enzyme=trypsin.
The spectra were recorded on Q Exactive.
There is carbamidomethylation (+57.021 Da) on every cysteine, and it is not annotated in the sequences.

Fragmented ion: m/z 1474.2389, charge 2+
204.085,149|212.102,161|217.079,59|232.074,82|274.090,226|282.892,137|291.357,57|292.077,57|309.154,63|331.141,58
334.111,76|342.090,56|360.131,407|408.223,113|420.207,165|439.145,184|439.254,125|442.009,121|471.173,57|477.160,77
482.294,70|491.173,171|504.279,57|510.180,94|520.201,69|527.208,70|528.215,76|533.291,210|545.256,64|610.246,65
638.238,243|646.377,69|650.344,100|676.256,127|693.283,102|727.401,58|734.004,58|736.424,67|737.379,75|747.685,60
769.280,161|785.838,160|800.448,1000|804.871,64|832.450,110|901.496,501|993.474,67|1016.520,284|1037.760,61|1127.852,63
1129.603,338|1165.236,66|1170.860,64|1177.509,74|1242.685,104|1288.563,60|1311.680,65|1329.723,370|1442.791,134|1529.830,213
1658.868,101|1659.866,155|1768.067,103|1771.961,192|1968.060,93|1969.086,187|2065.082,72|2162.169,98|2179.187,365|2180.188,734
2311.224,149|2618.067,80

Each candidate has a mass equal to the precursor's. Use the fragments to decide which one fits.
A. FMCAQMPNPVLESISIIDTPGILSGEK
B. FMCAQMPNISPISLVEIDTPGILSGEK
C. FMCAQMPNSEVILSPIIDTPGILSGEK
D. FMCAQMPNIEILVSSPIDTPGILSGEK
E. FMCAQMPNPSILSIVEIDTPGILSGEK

The answer is A. b and y ions matched to peaks: 19 for A, 13 for B, 14 for C, 13 for D and 13 for E.

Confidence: 0.99
Identified fragments: 212.102: PN internal | 217.079: ES internal | 232.074: CA internal | 292.077: MC internal | 309.154: PNP internal | 331.141: AQM internal | 360.131: CAQ internal | 408.223: PNPV internal | 420.207: y4 | 439.145: b3 | 439.254: PVLE internal | 491.173: MCAQ internal | 510.180: b4 | 533.291: y5 | 610.246: a5 | 638.238: b5 | 646.377: y6 | 650.344: PNPVLE internal | 769.280: b6 | 800.448: y8 | 901.496: y9 | 1016.520: y10 | 1129.603: y11 | 1242.685: y12 | 1329.723: y13 | 1442.791: y14 | 1529.830: y15 | 1658.868: y16 | 1659.866: y16+i | 1771.961: y17 | 1968.060: y19 | 2065.082: y20-NH3 | 2162.169: y21-NH3 | 2179.187: y21 | 2180.188: y21+i